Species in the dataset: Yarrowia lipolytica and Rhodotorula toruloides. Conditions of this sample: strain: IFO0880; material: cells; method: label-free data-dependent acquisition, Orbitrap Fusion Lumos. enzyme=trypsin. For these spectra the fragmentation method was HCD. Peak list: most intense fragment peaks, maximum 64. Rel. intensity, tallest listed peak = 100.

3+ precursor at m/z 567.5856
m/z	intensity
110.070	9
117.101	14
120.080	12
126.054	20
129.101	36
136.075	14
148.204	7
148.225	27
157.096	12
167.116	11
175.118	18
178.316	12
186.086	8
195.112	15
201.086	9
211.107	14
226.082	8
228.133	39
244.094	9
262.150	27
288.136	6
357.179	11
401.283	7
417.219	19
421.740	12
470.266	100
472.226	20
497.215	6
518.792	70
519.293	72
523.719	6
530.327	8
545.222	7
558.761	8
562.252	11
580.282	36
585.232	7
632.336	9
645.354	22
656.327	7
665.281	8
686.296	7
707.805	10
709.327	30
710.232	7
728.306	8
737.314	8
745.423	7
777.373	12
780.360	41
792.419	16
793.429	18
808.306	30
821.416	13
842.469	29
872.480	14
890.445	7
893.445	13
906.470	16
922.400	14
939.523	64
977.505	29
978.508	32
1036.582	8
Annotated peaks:
- y1 +R, 175.118
- y3 +NQ, 417.219
- y4 +Y, 580.282
- y5 +E, 709.327
- y6 +A, 780.360
- y7 +L, 893.445
- y12 2+, 737.314
- b2 +VQ, 228.133
- b3 +E, 357.179
- b7, 808.306
- y12-H2O 2+, 728.306
- b2-NH3, 211.107
- imm(Y), 136.075
Best hit: VQEALDVLAEYNQR plus an iron(III) ion in place of three protons (+52.911 Da), site not determined
ID confidence: strong
Measured neutral mass: 1699.735 Da